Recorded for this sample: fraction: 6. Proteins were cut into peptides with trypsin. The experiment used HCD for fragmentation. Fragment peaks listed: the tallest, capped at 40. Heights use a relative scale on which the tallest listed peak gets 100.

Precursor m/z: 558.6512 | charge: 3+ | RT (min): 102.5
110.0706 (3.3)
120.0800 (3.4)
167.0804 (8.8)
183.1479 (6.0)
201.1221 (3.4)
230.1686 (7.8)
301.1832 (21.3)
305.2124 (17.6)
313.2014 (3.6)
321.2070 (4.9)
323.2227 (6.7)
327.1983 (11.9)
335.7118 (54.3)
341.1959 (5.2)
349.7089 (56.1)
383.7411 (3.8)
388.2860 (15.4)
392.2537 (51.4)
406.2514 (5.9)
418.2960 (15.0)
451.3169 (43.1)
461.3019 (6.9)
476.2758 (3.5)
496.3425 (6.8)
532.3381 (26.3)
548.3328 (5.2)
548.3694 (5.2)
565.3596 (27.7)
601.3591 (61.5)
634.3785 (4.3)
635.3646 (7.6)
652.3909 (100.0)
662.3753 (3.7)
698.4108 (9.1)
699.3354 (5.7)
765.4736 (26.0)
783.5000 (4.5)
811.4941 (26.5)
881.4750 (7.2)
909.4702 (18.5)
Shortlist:
- (tmtpro)-LNS(ph)PLLSNK(tmtpro) (near certain)
Modified residues: a TMTpro tag on the N-terminus, phosphorylation on S3 and a TMTpro tag on K9
Chemical formula: C59[13C]14H127N14[15N]4O23P
Error: -5.5 ppm
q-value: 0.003
Identified fragments:
| m/z | ion |
|---|---|
| 451.3169 | y1 |
| 565.3596 | y2 |
| 652.3909 | y3 |
| 765.4736 | y4 |
| 418.2960 | b1 |
| 532.3381 | b2 |
| 699.3354 | b3 |
| 909.4702 | b5 |
| 548.3328 | y2-NH3 |
| 634.3785 | y3-H2O |
| 635.3646 | y3-NH3 |
| 601.3591 | b3-H3PO4 |
| 698.4108 | b4-H3PO4 |
| 811.4941 | b5-H3PO4 |
| 881.4750 | a5 |
| 201.1221 | internal-LS |
| 305.2124 | intact tag |